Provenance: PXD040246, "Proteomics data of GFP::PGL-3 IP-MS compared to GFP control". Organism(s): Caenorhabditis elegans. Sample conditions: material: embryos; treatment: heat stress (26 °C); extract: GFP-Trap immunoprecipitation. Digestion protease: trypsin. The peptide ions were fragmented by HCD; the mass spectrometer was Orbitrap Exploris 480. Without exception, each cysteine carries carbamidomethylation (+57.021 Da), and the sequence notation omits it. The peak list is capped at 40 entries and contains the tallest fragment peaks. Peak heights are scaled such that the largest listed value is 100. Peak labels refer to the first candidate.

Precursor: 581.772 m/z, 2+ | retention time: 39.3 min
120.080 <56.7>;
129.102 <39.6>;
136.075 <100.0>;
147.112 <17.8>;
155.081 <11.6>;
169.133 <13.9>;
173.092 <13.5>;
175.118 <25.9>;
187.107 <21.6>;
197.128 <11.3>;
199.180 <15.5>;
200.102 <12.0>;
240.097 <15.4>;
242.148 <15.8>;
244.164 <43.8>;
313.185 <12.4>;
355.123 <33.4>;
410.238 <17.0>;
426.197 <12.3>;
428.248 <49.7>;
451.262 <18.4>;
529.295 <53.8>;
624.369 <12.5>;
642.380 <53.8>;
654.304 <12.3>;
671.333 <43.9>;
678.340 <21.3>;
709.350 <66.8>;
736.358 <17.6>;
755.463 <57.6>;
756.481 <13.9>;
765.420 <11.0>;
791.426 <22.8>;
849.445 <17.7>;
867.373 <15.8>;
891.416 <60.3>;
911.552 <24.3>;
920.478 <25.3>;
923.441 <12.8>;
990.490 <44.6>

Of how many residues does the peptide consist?
Peptide length = 9 residues.

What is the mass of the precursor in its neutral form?
1161.529 Da. Working: subtract the proton mass 1.00728 from the m/z, then multiply by 2.

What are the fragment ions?
175.118 → y1 +R
451.262 → y3 +YI
709.350 → y5 +EE
923.441 → y7 +DV
240.097 → b2 +(pyro)-QQ
355.123 → b3 +D
136.075 → imm Y

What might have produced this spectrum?
(pyro)-QQDVEEYIR 0.99

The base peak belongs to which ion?
m/z 136.075 represents imm Y, namely the immonium ion of tyrosine.

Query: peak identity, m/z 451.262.
Identity of m/z 451.262: y3 - the last 3 residues (YIR), charge 1+.

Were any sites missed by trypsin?
Zero missed sites.

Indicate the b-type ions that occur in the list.
b2 and b3.